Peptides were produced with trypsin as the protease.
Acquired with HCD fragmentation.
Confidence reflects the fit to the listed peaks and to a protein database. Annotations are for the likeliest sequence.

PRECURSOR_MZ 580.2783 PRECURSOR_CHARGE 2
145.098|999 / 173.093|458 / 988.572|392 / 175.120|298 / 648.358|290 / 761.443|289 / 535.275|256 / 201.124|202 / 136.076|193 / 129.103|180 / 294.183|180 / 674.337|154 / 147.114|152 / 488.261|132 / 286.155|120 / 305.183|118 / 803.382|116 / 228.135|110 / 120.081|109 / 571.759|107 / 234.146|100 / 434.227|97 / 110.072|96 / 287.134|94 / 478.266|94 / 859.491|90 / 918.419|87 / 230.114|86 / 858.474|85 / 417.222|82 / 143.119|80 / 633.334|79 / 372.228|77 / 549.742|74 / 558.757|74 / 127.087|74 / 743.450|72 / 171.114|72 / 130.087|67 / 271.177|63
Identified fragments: 175.120 [y1 +R] | 417.222 [y4 +GQG] | 488.261 [y5 +A] | 674.337 [y6 +W] | 803.382 [y7 +E] | 201.124 [a2]
Top hit: DLQEWAGQGR - near certain, 99%
Mods: none | Molecular formula: C49H74N16O17 | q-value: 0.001 | Neutral mass: 1158.542 Da
Apparently also in the isolation window: TAGGLLLTEASK, charge 2, m/z 580.83; its peaks: 147.114 [y1] | 173.093 [b2] | 230.114 [b3] | 234.146 [y2] | 287.134 [b4] | 305.183 [y3] | 434.227 [y4] | 535.275 [y5] | 648.358 [y6] | 761.443 [y7] | 988.572 [y10]